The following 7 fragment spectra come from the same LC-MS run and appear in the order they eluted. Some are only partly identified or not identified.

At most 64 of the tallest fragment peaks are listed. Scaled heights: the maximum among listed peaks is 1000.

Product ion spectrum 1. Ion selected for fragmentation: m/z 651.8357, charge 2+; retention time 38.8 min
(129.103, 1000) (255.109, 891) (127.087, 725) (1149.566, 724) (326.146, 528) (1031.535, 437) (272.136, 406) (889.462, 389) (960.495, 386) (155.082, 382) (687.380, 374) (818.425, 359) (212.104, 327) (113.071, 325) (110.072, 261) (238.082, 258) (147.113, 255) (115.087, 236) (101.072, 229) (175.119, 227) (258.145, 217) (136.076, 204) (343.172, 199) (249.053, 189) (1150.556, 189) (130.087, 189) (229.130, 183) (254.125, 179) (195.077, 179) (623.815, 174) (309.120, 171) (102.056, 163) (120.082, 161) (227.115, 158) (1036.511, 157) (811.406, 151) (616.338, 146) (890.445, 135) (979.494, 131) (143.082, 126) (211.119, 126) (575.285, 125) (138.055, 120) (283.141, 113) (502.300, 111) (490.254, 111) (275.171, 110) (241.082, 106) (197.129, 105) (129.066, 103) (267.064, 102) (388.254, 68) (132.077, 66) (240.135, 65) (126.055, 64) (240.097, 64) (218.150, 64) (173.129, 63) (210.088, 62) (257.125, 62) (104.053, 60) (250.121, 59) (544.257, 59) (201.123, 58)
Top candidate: NR[Deamidated]AAAMANNLQK (99%)
Mods: citrullination on R2
Calculated monoisotopic mass: 1301.6510 Da
Stretches of unproven order: N1-R2
Marked peaks: {"147.113": "y1", "275.171": "y2", "388.254": "y3", "502.300": "y4", "616.338": "y5", "687.380": "y6", "818.425": "y7", "889.462": "y8", "960.495": "y9", "1031.535": "y10", "272.136": "b2", "343.172": "b3", "129.103": "y1-H2O", "130.087": "y1-NH3", "258.145": "y2-NH3", "254.125": "b2-H2O", "255.109": "b2-NH3", "326.146": "b3-NH3", "101.072": "Imm-Q", "104.053": "Imm-M"}

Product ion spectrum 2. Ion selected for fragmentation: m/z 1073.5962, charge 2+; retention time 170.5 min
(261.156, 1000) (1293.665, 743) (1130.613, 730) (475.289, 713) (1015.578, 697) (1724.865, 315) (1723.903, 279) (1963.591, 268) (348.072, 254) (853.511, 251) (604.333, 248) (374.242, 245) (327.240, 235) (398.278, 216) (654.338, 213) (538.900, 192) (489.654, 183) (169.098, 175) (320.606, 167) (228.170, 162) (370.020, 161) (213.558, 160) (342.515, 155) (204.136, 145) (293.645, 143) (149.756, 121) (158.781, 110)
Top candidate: VKVGLNELYN[Deamidated]GQILETIGGK (98%)
Mods: deamidation on N10
Calculated monoisotopic mass: 2145.1681 Da
Stretches of unproven order: V1-K2, G4-L8, G11-L14, G19-K20
Marked peaks: {"204.136": "y2", "261.156": "y3", "374.242": "y4", "475.289": "y5", "604.333": "y6", "1015.578": "y10", "1130.613": "y11", "1293.665": "y12", "228.170": "b2", "327.240": "b3", "853.511": "b8", "398.278": "internal KVGL"}

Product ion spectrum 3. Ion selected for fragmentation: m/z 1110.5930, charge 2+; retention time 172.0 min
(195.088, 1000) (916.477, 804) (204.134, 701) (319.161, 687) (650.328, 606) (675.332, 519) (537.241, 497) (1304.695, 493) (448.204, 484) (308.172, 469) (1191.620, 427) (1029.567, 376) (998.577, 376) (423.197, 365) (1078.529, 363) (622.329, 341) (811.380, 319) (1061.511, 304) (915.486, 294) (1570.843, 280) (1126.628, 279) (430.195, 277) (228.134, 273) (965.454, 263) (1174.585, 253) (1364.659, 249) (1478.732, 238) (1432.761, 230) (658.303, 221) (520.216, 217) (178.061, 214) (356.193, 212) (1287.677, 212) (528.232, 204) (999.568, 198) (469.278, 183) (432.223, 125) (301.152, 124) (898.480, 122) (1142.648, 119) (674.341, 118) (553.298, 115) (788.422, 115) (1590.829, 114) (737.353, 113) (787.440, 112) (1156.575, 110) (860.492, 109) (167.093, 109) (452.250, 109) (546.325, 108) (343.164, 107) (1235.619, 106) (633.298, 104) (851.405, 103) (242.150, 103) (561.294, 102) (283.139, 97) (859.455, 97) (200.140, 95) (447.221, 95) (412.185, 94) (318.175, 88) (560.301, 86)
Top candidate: GHLDNISNNLLIGAINIEN[Deamidated]GK (90%)
Mods: deamidation on N19
Calculated monoisotopic mass: 2219.1546 Da
Stretches of unproven order: G1-H2, G20-K21
Marked peaks: {"204.134": "y2", "319.161": "y3", "448.204": "y4", "561.294": "y5", "675.332": "y6", "788.422": "y7", "859.455": "y8", "916.477": "y9", "1029.567": "y10", "1142.648": "y11", "1570.843": "y15", "195.088": "b2", "308.172": "b3", "423.197": "b4", "537.241": "b5", "650.328": "b6", "737.353": "b7", "851.405": "b8", "965.454": "b9", "1078.529": "b10", "1191.620": "b11", "1304.695": "b12", "1432.761": "b14", "301.152": "y3-H2O", "430.195": "y4-H2O", "658.303": "y6-NH3", "898.480": "y9-H2O", "520.216": "b5-NH3", "633.298": "b6-NH3", "1061.511": "b10-NH3", "1174.585": "b11-NH3", "1287.677": "b12-NH3", "167.093": "a2", "622.329": "a6", "200.140": "internal NI-CO", "228.134": "internal NI", "242.150": "internal IGA", "343.164": "internal LDN", "356.193": "internal GAIN"}

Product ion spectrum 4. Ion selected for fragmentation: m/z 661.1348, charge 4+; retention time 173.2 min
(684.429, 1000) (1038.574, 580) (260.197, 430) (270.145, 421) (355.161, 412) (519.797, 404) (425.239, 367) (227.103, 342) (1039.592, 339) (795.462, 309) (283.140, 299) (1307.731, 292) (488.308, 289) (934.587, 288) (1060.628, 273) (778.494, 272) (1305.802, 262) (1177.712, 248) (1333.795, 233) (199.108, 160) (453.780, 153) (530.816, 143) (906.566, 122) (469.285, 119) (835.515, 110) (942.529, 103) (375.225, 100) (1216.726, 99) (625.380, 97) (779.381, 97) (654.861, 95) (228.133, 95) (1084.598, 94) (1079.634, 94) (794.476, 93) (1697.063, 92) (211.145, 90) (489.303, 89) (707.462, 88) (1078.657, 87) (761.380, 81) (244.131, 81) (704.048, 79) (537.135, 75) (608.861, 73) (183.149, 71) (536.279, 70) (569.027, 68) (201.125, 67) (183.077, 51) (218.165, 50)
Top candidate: GVAGALRPLVQATVPATPEQPVLDLK as its M+1 isotope (90%)
Mods: none
Calculated monoisotopic mass: 2639.5010 Da
Stretches of unproven order: G1-A3, G4-L6, P8-L9, Q11-V14, P15-T17, P18-Q20, P21-V22, L25-K26
Marked peaks: {"260.197": "y2", "375.225": "y3", "488.308": "y4", "684.429": "y6", "1038.574": "y9", "519.797": "y9++", "1307.731": "y12", "228.133": "b3", "469.285": "b6", "625.380": "b7", "835.515": "b9", "934.587": "b10", "1333.795": "b14", "794.476": "y7-H2O", "795.462": "y7-NH3", "1216.726": "b13-H2O", "608.861": "b13-H2O++", "1305.802": "a14", "183.149": "internal PL-CO", "199.108": "internal TP", "201.125": "internal TV", "211.145": "internal PL", "227.103": "internal PE", "270.145": "internal PAT", "355.161": "internal PEQ", "425.239": "internal PVLD"}

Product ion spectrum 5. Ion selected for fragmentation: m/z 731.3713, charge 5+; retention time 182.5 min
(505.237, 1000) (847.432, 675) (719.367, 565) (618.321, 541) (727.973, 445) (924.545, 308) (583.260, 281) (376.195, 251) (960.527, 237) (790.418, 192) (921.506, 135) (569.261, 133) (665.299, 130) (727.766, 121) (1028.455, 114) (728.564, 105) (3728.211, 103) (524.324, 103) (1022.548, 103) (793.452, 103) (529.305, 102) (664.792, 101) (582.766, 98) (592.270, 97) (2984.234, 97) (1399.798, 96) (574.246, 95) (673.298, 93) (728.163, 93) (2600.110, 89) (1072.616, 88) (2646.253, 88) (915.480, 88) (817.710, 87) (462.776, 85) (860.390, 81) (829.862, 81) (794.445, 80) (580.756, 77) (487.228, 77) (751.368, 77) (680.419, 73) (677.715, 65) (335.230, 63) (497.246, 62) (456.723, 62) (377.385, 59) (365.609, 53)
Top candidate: QGPGPSRDYSHYYTTIQDLRDKILGATIENSR as its M+1 isotope (80%); QGPGPSRDYSHYYTTIQ[Deamidated]DLRDKILGATIENSR (10%)
A deamidated peptide is hard to tell from a heavier isotope of the unmodified one.
Marked peaks, taking the likeliest candidate: {"376.195": "y3", "505.237": "y4", "618.321": "y5", "719.367": "y6", "790.418": "y7", "847.432": "y8", "960.527": "y9", "793.452": "y14++", "529.305": "y14+++", "673.298": "b12++", "817.710": "b21+++", "487.228": "y4-H2O", "1028.455": "b10-NH3", "582.766": "b11-H2O++", "583.260": "b11-NH3++", "664.792": "b12-NH3++", "727.766": "p-NH3^5", "665.299": "b12-NH3++ isotope", "727.973": "p-NH3^5 isotope"}

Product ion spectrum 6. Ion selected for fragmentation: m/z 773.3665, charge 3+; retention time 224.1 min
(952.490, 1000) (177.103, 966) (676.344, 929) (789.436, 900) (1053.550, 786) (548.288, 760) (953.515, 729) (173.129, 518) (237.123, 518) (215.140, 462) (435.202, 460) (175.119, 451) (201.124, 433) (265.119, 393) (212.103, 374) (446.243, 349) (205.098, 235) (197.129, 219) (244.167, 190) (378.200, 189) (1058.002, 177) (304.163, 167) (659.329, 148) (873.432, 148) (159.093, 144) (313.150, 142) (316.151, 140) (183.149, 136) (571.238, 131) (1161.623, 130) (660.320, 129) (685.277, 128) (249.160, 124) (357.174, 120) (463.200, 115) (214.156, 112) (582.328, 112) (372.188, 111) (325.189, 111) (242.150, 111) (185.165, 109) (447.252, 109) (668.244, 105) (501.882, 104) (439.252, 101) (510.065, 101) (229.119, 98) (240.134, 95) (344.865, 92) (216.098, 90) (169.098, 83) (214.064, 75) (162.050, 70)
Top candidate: GFFDPNTEENLTYLQLMER as its M+1 isotope (85%)
Mods: none
Calculated monoisotopic mass: 2316.0732 Da
Stretches of unproven order: G1-F2, F3-L11
Marked peaks: {"175.119": "y1", "304.163": "y2", "435.202": "y3", "548.288": "y4", "676.344": "y5", "789.436": "y6", "952.490": "y7", "1053.550": "y8", "205.098": "b2", "659.329": "y5-NH3", "177.103": "a2", "197.129": "internal LT-H2O", "212.103": "internal PN", "214.156": "internal LQ-CO", "215.140": "internal LT", "216.098": "internal NT", "237.123": "internal TY-CO", "242.150": "internal LQ", "265.119": "internal TY", "313.150": "internal PNT", "571.238": "internal PNTEE", "685.277": "internal PNTEEN"}

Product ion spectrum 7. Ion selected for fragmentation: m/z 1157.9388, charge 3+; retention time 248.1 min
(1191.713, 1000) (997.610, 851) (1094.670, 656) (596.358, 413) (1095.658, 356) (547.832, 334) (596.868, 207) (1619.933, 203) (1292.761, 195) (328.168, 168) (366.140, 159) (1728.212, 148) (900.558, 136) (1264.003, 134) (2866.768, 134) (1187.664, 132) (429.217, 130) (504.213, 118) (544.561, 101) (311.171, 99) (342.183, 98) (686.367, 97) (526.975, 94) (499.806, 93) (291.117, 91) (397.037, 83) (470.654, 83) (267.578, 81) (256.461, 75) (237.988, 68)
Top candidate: STWEVISNSEDFKNTIPMVTPPPPPVFSLLK as its M+1 isotope (55%)
Marked peaks: {"900.558": "y8", "997.610": "y9", "1094.670": "y10", "547.832": "y10++", "1191.713": "y11", "596.358": "y11++", "1292.761": "y12", "1619.933": "y15", "504.213": "b4", "328.168": "internal PMV", "342.183": "internal IPM", "429.217": "internal PMVT"}

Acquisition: The sample under study is from Homo sapiens. Recorded for this sample: material: colon mucosa biopsy; clinical group: rheumatoid arthritis, gastrointestinal healthy; method: label-free LC-MS/MS, Q Exactive Plus, positive DDA. The digestion used trypsin. These are HCD spectra.